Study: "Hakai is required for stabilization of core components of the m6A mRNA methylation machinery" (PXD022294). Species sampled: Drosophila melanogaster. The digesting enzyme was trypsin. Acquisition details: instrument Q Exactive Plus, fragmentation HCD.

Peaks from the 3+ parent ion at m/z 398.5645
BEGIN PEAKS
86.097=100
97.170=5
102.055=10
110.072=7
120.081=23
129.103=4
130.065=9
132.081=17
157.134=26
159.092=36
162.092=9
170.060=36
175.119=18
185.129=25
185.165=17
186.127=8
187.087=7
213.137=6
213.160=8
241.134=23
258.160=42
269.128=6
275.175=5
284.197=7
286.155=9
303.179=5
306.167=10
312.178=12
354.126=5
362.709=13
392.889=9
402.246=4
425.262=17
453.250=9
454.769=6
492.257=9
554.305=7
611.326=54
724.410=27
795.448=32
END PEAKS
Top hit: WVIALGELHR
Posterior probability: 99%
PTMs: none
Precursor mass error: -0.0 ppm
Matched intensity: 73%
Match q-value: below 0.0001
Taxon: Drosophila melanogaster
Interpreted peaks: 86.097 Imm-L/I; 102.055 Imm-E; 110.072 Imm-H; 157.134 internal IA-CO; 159.092 Imm-W; 175.119 y1+; 185.129 internal IA; 185.165 internal VI-CO; 213.137 y3++; 213.160 internal VI; 258.160 a2+; 284.197 internal VIA; 286.155 b2+; 306.167 y5++; 312.178 y2+; 362.709 y6++; 392.889 precursor-NH3+++; 425.262 y3+; 454.769 y8++; 554.305 y4+; 611.326 y5+; 724.410 y6+; 795.448 y7+